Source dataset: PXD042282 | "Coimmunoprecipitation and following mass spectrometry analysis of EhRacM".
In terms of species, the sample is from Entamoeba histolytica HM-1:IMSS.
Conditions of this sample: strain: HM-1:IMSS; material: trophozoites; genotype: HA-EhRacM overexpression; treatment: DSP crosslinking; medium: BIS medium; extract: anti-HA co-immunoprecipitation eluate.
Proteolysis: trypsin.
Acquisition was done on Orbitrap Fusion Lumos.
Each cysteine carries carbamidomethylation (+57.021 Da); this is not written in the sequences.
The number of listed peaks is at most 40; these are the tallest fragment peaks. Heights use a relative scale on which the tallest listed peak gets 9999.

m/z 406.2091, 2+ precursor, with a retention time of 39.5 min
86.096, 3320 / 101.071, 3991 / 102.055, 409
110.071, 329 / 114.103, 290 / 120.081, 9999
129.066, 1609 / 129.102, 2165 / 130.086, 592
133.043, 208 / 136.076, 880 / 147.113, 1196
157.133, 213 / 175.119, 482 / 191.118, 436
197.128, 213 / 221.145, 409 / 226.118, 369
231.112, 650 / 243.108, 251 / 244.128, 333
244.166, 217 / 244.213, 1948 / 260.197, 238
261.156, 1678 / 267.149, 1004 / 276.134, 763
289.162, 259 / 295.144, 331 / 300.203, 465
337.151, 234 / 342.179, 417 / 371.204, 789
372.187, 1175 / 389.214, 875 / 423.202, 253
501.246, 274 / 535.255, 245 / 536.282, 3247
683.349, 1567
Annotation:
- 147.113: y1
- 261.156: y2
- 389.214: y3
- 536.282: y4
- 683.349: y5
- 342.179: y5^2
- 129.066: b2
- 276.134: b3
- 423.202: b4
- 129.102: y1-H2O
- 130.086: y1-NH3
- 244.128: y2-NH3
- 371.204: y3-H2O
- 372.187: y3-NH3
- 101.071: a2
- 243.108: internal QN
- 267.149: internal FF-CO
- 295.144: internal FF
- 120.081: imm. F
Proposed peptides:
#1 GAFFQNK (confidence 0.99)
Elemental formula: C38H54N10O10
Monoisotopic mass: 810.4024 Da
Precursor mass error: +1.5 ppm
Protein: Beta-hexosaminidase subunit beta (HEXB, Q86M34)
Protein positions: 245-251
Species: Entamoeba histolytica
Neutral mass: 810.404 Da
Residues whose order the peaks leave open: G1-A2